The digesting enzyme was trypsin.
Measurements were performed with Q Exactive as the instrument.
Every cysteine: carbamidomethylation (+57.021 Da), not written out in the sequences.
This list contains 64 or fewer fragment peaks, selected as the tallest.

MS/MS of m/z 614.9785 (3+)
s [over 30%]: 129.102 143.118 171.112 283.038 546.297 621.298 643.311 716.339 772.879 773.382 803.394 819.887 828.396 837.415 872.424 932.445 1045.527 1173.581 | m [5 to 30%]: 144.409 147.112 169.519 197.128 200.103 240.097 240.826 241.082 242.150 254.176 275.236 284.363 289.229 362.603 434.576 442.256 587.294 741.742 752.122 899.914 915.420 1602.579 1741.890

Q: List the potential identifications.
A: VAQLEEQLEQENREK, 0.99

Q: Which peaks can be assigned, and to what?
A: y1 = 147.112 | y4 = 546.297 | y6 = 803.394 | y7 = 932.445 | y8 = 1045.527 | y9 = 1173.581 | y9++ = 587.294 | y11++ = 716.339 | y12++ = 772.879 | y14++ = 872.424 | b2 = 171.112 | y1-H2O = 129.102 | y7-NH3 = 915.420 | y13-NH3++ = 828.396 | a2 = 143.118 | AQ internal = 200.103 | QL internal = 242.150 | y12++ isotope = 773.382

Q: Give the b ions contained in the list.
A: b2.

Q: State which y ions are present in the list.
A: y1, y4, y6, y7, y8, y9, y11, y12 and y14.

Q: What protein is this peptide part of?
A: Myosin, heavy chain 11a, smooth muscle (MYH11, A0A671WNR2), residues 1826 to 1840.